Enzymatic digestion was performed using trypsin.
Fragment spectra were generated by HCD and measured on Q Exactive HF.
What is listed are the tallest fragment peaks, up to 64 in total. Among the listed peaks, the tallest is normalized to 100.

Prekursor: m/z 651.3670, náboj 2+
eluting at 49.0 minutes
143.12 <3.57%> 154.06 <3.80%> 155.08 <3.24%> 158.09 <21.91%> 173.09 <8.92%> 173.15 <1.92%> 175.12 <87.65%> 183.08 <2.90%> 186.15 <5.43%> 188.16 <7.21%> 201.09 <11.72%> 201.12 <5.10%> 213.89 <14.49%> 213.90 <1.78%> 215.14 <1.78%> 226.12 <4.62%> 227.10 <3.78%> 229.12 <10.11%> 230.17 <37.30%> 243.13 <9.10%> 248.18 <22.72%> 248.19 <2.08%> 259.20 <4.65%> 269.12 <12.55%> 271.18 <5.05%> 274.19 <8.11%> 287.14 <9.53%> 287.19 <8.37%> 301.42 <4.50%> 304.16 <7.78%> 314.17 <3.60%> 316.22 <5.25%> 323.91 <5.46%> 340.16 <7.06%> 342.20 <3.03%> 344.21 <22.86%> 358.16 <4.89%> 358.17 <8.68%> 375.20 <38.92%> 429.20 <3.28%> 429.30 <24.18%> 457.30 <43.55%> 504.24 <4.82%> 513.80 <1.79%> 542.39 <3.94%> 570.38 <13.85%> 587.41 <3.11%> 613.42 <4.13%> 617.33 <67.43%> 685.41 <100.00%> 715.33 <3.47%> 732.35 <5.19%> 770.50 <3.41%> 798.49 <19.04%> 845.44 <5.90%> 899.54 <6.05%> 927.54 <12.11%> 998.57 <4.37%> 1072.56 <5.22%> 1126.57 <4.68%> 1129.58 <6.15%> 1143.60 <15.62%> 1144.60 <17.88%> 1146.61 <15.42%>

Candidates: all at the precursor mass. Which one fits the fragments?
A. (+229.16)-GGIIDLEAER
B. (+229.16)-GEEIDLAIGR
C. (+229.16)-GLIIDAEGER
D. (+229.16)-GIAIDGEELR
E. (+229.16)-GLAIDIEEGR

Best fit: A
b and y ions matched to peaks: 15 for A, 2 for B, 4 for C, 2 for D and 2 for E.

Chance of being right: 99%
Fragment annotation: 175.12 is y1, 304.16 is y2, 375.20 is y3, 504.24 is y4, 617.33 is y5, 732.35 is y6, 845.44 is y7, 287.19 is b1, 344.21 is b2, 457.30 is b3, 570.38 is b4, 685.41 is b5, 798.49 is b6, 927.54 is b7, 998.57 is b8, 158.09 is y1-NH3, 287.14 is y2-NH3, 358.17 is y3-NH3, 715.33 is y6-NH3, 259.20 is a1, 316.22 is a2, 429.30 is a3, 542.39 is a4, 770.50 is a6, 899.54 is a7, 173.09 is int. EA-CO, 183.08 is int. EA-H2O, 201.09 is int. EA, 201.12 is int. ID-CO, 215.14 is int. LE-CO, 229.12 is int. ID, 243.13 is int. LE, 314.17 is int. LEA, 342.20 is int. IID, 358.16 is int. DLE, 429.20 is int. DLEA, 230.17 is intact tag